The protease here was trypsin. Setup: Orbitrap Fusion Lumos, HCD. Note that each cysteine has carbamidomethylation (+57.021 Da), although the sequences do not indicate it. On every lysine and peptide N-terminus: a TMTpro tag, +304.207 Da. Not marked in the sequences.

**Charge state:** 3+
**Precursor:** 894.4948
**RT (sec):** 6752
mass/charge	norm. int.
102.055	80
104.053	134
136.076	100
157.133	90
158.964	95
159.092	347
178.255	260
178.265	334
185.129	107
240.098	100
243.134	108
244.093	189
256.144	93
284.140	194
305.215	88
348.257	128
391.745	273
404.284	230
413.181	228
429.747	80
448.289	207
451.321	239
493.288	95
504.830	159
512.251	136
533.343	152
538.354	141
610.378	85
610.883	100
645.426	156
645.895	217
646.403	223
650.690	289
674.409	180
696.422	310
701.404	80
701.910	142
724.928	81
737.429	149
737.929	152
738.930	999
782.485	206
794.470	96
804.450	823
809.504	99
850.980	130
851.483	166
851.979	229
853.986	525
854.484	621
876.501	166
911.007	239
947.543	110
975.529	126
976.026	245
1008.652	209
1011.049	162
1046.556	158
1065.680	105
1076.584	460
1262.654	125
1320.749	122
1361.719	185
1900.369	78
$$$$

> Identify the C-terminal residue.
Residue: lysine (K).

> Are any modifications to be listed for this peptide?
Modifications to report: none.

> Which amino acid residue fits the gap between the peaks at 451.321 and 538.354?
For a gap of 87.033, the match is serine (S), with residue mass 87.032.

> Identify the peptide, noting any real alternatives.
* VLETEAEWVPWEVIGTSK (very strong)

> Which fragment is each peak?
102.055 -> imm(E); 159.092 -> imm(W); 305.215 -> whole tag; 404.284 -> b1; 413.181 -> internal PWE; 451.321 -> y1; 512.251 -> internal EWVP; 538.354 -> y2; 646.403 -> b3; 696.422 -> y4; 701.404 -> y10-H2O 2+; 701.910 -> y10-NH3 2+; 809.504 -> y5; 876.501 -> b5; 947.543 -> b6; 1076.584 -> b7; 1262.654 -> b8; 1320.749 -> y9; 1361.719 -> b9